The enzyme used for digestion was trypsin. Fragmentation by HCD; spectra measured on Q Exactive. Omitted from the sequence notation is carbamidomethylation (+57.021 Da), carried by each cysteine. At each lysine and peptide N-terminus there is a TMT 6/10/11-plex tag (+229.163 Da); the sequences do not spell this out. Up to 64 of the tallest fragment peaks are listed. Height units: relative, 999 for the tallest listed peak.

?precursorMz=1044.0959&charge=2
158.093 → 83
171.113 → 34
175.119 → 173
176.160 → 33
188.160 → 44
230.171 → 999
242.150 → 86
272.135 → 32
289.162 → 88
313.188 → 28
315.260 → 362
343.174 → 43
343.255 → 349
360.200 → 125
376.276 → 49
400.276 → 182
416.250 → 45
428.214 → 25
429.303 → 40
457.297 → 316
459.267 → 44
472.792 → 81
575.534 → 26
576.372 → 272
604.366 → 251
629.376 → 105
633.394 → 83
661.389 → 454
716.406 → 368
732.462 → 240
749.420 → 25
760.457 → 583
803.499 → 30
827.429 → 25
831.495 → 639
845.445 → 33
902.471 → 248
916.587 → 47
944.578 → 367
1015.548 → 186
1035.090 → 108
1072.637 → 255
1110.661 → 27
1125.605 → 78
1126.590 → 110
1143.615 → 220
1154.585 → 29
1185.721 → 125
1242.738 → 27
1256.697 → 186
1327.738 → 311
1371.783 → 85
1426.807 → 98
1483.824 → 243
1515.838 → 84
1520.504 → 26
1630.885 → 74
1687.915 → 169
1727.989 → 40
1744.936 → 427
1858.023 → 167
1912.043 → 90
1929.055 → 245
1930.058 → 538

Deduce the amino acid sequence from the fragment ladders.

The precursor's neutral mass is 2086.177 Da, given m/z 1044.0959 and charge 2+.

Starting from water plus a proton (19.018), the y series reads from the C-terminus:
y1 175.119: +156.101 = R
y? 289.162: +114.043 = possibly N, or G + G
y? 360.200: +71.038 = A
y? 459.267: +99.067 = V
y? 629.376: +170.109 = possibly A + V, or G + L/I
y? 716.406: +87.030 = S
y? 845.445: +129.039 = E
y? 902.471: +57.026 = G
y? 1015.548: +113.077 = L/I
y? 1143.615: +128.067 = Q
y? 1256.697: +113.082 = L/I
y? 1327.738: +71.041 = A
y? 1426.807: +99.069 = V
y? 1483.824: +57.017 = G
y? 1630.885: +147.061 = F
y? 1687.915: +57.030 = G
y? 1744.936: +57.021 = G
The last y ion falls 342.25 short of MH+, which corresponds to L/I with the terminal +229.16

b ions, from the N-terminus, starting at a proton (1.007):
b1 343.255: +342.248 = L/I with the terminal +229.16
b2 400.276: +57.021 = G
b3 457.297: +57.021 = G
b4 604.366: +147.069 = F
b5 661.389: +57.023 = G
b6 760.457: +99.068 = V
b7 831.495: +71.038 = A
b8 944.578: +113.083 = L/I
b9 1072.637: +128.059 = Q
b10 1185.721: +113.084 = L/I
b11 1242.738: +57.017 = G
b12 1371.783: +129.045 = E
b14 1515.838: +144.055 = possibly G + S
b16 1727.989: +212.151 = possibly L/I + V

b 1515.838 plus y 629.376 differs from the neutral mass plus two protons by 57.02 = G
b 1515.838 plus y 459.267 differs from the neutral mass plus two protons by 113.09 = L/I

That gives LGGFGVALQLGESGLVA<114.043>R; these steps do not settle the rest. Mass does not tell L from I, so L stands for either.

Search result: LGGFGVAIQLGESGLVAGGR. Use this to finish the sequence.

Gap 114.043 -> GG (114.043)
Whole peptide: calculated 2086.174 Da, measured 2086.177.

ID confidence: 0.99
Fragment assignments:
m/z 158.093: y1-NH3
m/z 171.113: internal-VA
m/z 175.119: y1
m/z 230.171: cleaved tag
m/z 242.150: internal-IQ
m/z 272.135: y3-NH3
m/z 289.162: y3
m/z 313.188: internal-AIQ
m/z 315.260: a1
m/z 343.174: y4-NH3
m/z 343.255: b1
m/z 360.200: y4
m/z 400.276: b2
m/z 428.214: internal-QLGE
m/z 429.303: a3
m/z 457.297: b3
m/z 459.267: y5
m/z 576.372: a4
m/z 604.366: b4
m/z 629.376: y7
m/z 633.394: a5
m/z 661.389: b5
m/z 716.406: y8
m/z 732.462: a6
m/z 760.457: b6
m/z 803.499: a7
m/z 831.495: b7
m/z 845.445: y9
m/z 902.471: y10
m/z 916.587: a8
m/z 944.578: b8
m/z 1015.548: y11
m/z 1035.090: prec-H2O++
m/z 1072.637: b9
m/z 1125.605: y12-H2O
m/z 1126.590: y12-NH3
m/z 1143.615: y12
m/z 1185.721: b10
m/z 1242.738: b11
m/z 1256.697: y13
m/z 1327.738: y14
m/z 1371.783: b12
m/z 1426.807: y15
m/z 1483.824: y16
m/z 1515.838: b14
m/z 1630.885: y17
m/z 1687.915: y18
m/z 1727.989: b16
m/z 1744.936: y19